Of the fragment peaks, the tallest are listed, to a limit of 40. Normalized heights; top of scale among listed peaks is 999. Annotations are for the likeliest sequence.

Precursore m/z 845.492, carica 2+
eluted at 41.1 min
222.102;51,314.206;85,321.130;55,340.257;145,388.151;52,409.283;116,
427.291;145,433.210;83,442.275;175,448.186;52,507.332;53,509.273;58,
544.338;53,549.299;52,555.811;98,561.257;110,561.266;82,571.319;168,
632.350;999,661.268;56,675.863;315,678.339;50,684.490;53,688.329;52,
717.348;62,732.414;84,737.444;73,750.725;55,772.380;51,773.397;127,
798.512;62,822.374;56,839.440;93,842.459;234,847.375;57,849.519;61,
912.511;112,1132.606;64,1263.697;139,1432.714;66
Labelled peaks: 842.459 -> y8, 1263.697 -> y13, 632.350 -> y13^2+, 675.863 -> y14^2+, 732.414 -> y15^2+, 340.257 -> b3, 427.291 -> b4, 409.283 -> b4-H2O, 314.206 -> int(LLS)
Proposed peptide: ILLSPGPGIPDEAGLLK, 0.90
Calculated mass: 1688.9713 Da
Matched intensity: 50%
Neutral mass: 1688.969 Da

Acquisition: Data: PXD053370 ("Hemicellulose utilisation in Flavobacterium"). Sampled organism(s): Flavobacterium sp. F52. Recorded for this sample: material: whole cells; medium: minimal A medium with glucose. The protease used was trypsin. The measurements were made on Orbitrap Fusion.